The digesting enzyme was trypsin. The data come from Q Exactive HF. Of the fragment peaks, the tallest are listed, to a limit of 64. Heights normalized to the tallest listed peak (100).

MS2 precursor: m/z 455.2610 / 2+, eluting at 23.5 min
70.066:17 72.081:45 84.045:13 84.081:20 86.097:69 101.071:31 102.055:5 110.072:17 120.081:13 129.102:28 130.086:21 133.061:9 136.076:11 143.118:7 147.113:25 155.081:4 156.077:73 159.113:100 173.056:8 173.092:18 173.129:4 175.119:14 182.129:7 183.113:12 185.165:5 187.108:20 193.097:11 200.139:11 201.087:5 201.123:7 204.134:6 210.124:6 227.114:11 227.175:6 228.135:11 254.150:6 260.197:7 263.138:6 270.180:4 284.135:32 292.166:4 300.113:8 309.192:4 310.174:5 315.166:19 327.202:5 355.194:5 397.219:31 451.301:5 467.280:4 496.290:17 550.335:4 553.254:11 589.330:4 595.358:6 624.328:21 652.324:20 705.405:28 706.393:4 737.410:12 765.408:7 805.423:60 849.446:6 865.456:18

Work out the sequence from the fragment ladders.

Neutral mass 908.507 Da (precursor m/z 455.2610, 2+).

y ladder as read from the C-terminus, with water plus a proton (19.018) as the base:
y1 156.077: +137.059 = H
y2 227.114: +71.037 = A
y3 284.135: +57.021 = G
y4 397.219: +113.084 = L/I
y5 496.290: +99.071 = V
y6 595.358: +99.068 = V
Mass difference, last y ion to MH+: 314.16 = a mass that would fit K + W, or Q + W

b ions read from the N-terminal end; the starting point is a proton (1.007):
b2 187.108: +186.101 = a mass that would fit S + V
b3 315.166: +128.058 = Q

Result: [186.101]QVVLGAH, incomplete where a mass is shown. L is written for L/I.

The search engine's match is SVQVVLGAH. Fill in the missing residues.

The gap of 186.101 is SV, calculated 186.100.
Whole peptide: calculated 908.508 Da, measured 908.507.

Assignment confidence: 0.99
Assigned peaks:
  72.081 imm(V)
  84.045 imm(Q-NH3)
  86.097 imm(L/I)
  101.071 imm(Q)
  110.072 imm(H)
  156.077 y1
  159.113 a2
  187.108 b2
  200.139 internal VQ-CO
  227.114 y2
  228.135 internal VQ
  270.180 internal VLG
  284.135 y3
  315.166 b3
  327.202 internal VQV
  397.219 y4
  496.290 y5
  595.358 y6
  706.393 y7-NH3